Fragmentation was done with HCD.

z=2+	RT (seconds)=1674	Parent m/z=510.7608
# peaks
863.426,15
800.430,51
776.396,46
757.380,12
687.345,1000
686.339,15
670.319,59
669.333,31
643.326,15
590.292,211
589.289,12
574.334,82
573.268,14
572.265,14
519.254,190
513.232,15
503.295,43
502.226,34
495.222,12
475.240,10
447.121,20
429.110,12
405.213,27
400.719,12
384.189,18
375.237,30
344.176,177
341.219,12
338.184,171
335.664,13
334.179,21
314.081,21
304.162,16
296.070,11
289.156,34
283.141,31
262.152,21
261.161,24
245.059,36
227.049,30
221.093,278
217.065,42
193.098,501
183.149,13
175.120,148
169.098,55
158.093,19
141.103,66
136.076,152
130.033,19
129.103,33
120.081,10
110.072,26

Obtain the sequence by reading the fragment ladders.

The precursor at m/z 510.7608, charge 2+, has a neutral mass of 1019.507 Da.

y ladder as read from the C-terminus, with water plus a proton (19.018) as the base:
y1 175.120: +156.102 = R
y2 304.162: +129.042 = E
y3 405.213: +101.051 = T
y4 519.254: +114.041 = N
y5 590.292: +71.038 = A
y6 687.345: +97.053 = P
y7 800.430: +113.085 = L/I
Last y -> MH+ (whole peptide): 220.08 = a gap (could be G + Y, in either order)

b series, read from the N-terminus, starting from a proton (1.007):
b2 221.093: +220.086 = a gap (could be G + Y, in either order)
b3 334.179: +113.086 = L/I

Sequence with mass gaps: <gap 220.086>LPANTER. Mass does not tell L from I, so L stands for either.

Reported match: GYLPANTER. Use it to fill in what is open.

Gap 220.086 -> GY (220.085)
Peptide mass: 1019.504 Da (calculated).

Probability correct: 0.99
Interpreted peaks: 136.08 [immonium Y], 141.10 [internal PA-CO], 158.09 [y1-NH3], 169.10 [internal PA], 175.12 [y1], 193.10 [a2], 221.09 [b2], 283.14 [internal PAN], 304.16 [y2], 334.18 [b3], 335.66 [y6-NH3^2], 344.18 [y6^2], 384.19 [internal PANT], 400.72 [y7^2], 405.21 [y3], 502.23 [y4-NH3], 513.23 [internal PANTE], 519.25 [y4], 573.27 [y5-NH3], 590.29 [y5], 669.33 [y6-H2O], 670.32 [y6-NH3], 687.35 [y6], 800.43 [y7]